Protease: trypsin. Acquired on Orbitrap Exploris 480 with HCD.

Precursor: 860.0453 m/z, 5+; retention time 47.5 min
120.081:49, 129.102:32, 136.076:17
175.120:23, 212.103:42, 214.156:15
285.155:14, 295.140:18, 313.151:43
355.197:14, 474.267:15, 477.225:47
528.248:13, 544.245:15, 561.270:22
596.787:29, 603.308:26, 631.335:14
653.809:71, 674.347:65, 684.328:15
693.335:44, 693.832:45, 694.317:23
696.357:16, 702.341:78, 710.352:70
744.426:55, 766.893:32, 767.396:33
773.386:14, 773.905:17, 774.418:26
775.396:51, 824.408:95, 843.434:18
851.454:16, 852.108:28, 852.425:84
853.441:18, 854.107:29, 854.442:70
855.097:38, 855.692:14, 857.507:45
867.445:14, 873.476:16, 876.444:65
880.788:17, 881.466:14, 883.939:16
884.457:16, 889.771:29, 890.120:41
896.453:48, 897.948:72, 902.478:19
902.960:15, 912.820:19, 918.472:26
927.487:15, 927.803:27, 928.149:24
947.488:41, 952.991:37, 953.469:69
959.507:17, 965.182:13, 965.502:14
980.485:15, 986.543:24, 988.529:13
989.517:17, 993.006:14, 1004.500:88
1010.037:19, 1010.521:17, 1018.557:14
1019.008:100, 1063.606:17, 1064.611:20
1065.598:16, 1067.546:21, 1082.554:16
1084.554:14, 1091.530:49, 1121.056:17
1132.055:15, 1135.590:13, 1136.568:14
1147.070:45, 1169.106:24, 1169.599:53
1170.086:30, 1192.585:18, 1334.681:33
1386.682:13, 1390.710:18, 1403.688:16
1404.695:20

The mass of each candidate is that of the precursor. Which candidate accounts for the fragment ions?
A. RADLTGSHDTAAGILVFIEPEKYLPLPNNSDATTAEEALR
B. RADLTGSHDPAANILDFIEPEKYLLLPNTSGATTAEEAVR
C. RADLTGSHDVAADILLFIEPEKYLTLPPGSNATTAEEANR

B = RADLTGSHDPAANILDFIEPEKYLLLPNTSGATTAEEAVR. Ion matches (b and y): 2 for A, 26 for B and 4 for C.

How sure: 98%
Assigned peaks:
y1: 175.120
y4: 474.267
y5: 603.308
y6: 674.347
y7: 775.396
y8: 876.444
y9: 947.488
y10: 1004.500
y11: 1091.530
y14: 1403.688
y14^2: 702.341
b9^2: 477.225
b11^2: 561.270
b12: 1192.585
b12^2: 596.787
b13^2: 653.809
b14^2: 710.352
b15^2: 766.893
b16^2: 824.408
b17^2: 897.948
b19^2: 1019.008
b20^2: 1067.546
b21^2: 1132.055
b25^2: 1390.710
b25^3: 927.487
b26^3: 965.182
y14-18^2: 693.335
y14-17^2: 693.832
b7-17: 684.328
internal-PN: 212.103
internal-PNT-18: 295.140
internal-PNT: 313.151
internal-PEK: 355.197
internal-PEKYLL: 744.426
imm F: 120.081
imm Y: 136.076
b15^2 M+1: 767.396
y14 M+1: 1404.695